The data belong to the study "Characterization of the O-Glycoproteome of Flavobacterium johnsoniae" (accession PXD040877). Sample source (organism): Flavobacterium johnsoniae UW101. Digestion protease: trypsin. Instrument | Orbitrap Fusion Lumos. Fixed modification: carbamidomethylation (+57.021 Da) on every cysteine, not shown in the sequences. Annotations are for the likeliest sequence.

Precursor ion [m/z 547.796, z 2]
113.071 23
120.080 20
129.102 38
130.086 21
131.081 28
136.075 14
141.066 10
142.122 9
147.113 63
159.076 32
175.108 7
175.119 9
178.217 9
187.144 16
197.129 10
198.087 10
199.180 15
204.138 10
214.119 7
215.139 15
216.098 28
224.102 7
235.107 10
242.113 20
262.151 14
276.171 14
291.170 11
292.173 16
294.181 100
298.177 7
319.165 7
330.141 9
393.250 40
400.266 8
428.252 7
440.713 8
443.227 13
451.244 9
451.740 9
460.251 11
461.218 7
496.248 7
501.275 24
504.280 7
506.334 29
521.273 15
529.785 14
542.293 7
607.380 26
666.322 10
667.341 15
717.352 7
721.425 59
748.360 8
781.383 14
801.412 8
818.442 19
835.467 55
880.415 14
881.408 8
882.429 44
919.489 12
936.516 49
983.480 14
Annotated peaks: 147.11 [y1], 294.18 [y2], 393.25 [y3], 506.33 [y4], 607.38 [y5], 721.43 [y6], 835.47 [y7], 936.52 [y8], 159.08 [b2], 801.41 [b8], 129.10 [y1-H2O], 130.09 [y1-NH3], 276.17 [y2-H2O], 818.44 [y7-NH3], 919.49 [y8-NH3], 460.25 [y8-NH3^2+], 141.07 [b2-H2O], 242.11 [b3-H2O], 131.08 [a2], 198.09 [int(TN-H2O)], 216.10 [int(TN)], 330.14 [int(TNN)], 428.25 [int(NTLV)], 443.23 [int(NNTL)], 120.08 [Imm-F]
Best candidate: GTTNNTLVFK
How sure: 0.99
Formula: C48H79N13O16 | Calculated monoisotopic mass: 1093.5768 Da | Share of listed intensity explained: 61% | Bonds covered: 8 of 9 | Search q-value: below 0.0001 | Protein match: Conserved repeat domain protein (Fjoh_2687, A5FGF2) | Residues: 570-579
Likely also present: LTTNYLESR, charge 2, m/z 548.78; its peaks: 175.12 [y1], 215.14 [b2], 262.15 [y2], 504.28 [y4], 667.34 [y5], 781.38 [y6], 882.43 [y7], 983.48 [y8]